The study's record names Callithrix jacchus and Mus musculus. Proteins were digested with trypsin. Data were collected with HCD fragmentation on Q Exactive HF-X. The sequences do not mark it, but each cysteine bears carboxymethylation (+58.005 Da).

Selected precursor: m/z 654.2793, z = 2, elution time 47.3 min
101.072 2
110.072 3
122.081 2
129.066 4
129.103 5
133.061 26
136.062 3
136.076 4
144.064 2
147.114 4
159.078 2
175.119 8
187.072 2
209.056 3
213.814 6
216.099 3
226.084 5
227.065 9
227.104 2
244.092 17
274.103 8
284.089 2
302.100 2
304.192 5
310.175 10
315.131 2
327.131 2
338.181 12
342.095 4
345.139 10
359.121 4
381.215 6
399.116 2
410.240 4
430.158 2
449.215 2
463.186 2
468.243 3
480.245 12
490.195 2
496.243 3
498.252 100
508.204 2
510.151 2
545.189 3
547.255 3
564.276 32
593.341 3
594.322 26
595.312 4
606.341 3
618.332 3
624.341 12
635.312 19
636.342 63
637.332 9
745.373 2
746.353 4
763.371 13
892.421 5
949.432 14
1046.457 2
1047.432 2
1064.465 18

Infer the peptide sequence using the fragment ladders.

The precursor appears at m/z 654.2793 with charge 2+; its neutral mass is 1306.544 Da.

y ladder as read from the C-terminus, with water plus a proton (19.018) as the base:
y1 175.119: +156.101 = R
y2 338.181: +163.062 = Y
y4 564.276: +226.095 = possibly E + P (order not shown)
y5 635.312: +71.036 = A
y6 763.371: +128.059 = Q
y7 892.421: +129.050 = E
y8 949.432: +57.011 = G
y9 1064.465: +115.033 = D
From the last y ion to the whole peptide (MH+): 243.09 = possibly D + Q, or E + N, or G + W (order not shown)

b series, read from the N-terminus, starting from a proton (1.007):
b2 244.092: +243.085 = possibly D + Q, or E + N, or G + W (order not shown)
b3 359.121: +115.029 = D
b(n) 545.189: +186.068 = possibly W, or A + D, or E + G (order not shown)

What the steps support is <gap 243.085>DGEQA<gap 226.095>YR; they leave the rest open.

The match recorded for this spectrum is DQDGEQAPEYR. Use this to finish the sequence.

Gap 243.085 -> DQ (243.086)
Gap 226.095 -> PE (226.095)
The peptide's calculated mass is 1306.543 Da.

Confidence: 99%
Fragment assignments: 175.119 [y1 +R]; 338.181 [y2 +Y]; 564.276 [y4 +PE]; 635.312 [y5 +A]; 763.371 [y6 +Q]; 892.421 [y7 +E]; 949.432 [y8 +G]; 1064.465 [y9 +D]; 244.092 [b2 +DQ]; 359.121 [b3 +D]; 545.189 [b5 +GE]; 449.215 [y3-18]; 547.255 [y4-17]; 746.353 [y6-17]; 1046.457 [y9-18]; 1047.432 [y9-17]; 226.084 [b2-18]; 227.065 [b2-17]; 342.095 [b3-17]; 399.116 [b4-17]; 216.099 [a2]; 284.089 [internal-DGE-18]; 302.100 [internal-DGE]; 315.131 [internal-GEQ]; 430.158 [internal-QDGE]; 101.072 [imm. Q]; 136.076 [imm. Y]